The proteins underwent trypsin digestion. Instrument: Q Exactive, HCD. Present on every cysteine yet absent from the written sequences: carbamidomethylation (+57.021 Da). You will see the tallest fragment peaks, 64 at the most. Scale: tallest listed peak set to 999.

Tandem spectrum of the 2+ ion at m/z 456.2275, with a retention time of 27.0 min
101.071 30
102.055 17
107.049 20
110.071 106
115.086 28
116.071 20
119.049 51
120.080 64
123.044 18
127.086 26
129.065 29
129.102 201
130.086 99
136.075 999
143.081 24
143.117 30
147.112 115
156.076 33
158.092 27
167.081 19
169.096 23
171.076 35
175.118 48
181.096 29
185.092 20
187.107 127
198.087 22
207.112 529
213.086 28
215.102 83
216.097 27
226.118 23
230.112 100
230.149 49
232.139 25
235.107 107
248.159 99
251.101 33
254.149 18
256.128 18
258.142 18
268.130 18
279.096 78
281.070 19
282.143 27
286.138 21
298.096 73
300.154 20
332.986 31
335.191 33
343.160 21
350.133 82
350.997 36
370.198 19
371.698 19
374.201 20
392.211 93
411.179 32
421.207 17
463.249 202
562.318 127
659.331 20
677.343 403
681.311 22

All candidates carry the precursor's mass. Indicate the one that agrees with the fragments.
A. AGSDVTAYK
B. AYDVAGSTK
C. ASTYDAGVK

B, i.e. AYDVAGSTK. Matched b and y ions per candidate: 3 for A, 9 for B and 1 for C.

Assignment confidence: almost certain, 99%
Annotated peaks: 147.112 = y1, 248.159 = y2, 335.191 = y3, 392.211 = y4, 463.249 = y5, 562.318 = y6, 677.343 = y7, 235.107 = b2, 350.133 = b3, 129.102 = y1-H2O, 130.086 = y1-NH3, 230.149 = y2-H2O, 374.201 = y4-H2O, 659.331 = y7-H2O, 207.112 = a2, 101.071 = int AG-CO, 129.065 = int AG, 187.107 = int DV-CO, 198.087 = int AGS-H2O, 215.102 = int DV, 216.097 = int AGS, 251.101 = int YD-CO, 279.096 = int YD, 286.138 = int DVA, 343.160 = int DVAG, 136.075 = immonium Y